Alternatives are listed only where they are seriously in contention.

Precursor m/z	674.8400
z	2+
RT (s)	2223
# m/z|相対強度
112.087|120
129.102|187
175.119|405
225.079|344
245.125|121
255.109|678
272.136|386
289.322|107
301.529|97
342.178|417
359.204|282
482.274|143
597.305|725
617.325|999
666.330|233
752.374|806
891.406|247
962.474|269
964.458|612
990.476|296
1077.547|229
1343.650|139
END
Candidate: DRLPDYMVPSR - 99%
PTMs: none; Molecular formula: C58H93N17O18S; Theoretical neutral mass: 1347.6605 Da; Precursor error: +3.7 ppm; Explained intensity: 89%; Cleavages seen: 8 of 10; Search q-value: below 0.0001; Stretches of unproven order: Y6-M7, P9-S10
Annotated peaks: [(617.325, "y10^2+"), (752.374, "y6"), (597.305, "b5"), (255.109, "b2-NH3"), (964.458, "y8"), (342.178, "y3-NH3"), (175.119, "y1"), (272.136, "b2"), (990.476, "b8"), (359.204, "y3"), (962.474, "a8"), (891.406, "b7"), (666.330, "p-NH3^2+"), (1077.547, "y9"), (482.274, "b4"), (245.125, "y2-NH3"), (112.087, "imm(R-NH3)")]

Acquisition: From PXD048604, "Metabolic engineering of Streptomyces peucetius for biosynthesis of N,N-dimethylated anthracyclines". The biological source of the sample is Streptomyces peucetius subsp. caesius. The digesting enzyme was trypsin. MS2 spectra: HCD, acquired on Q Exactive HF.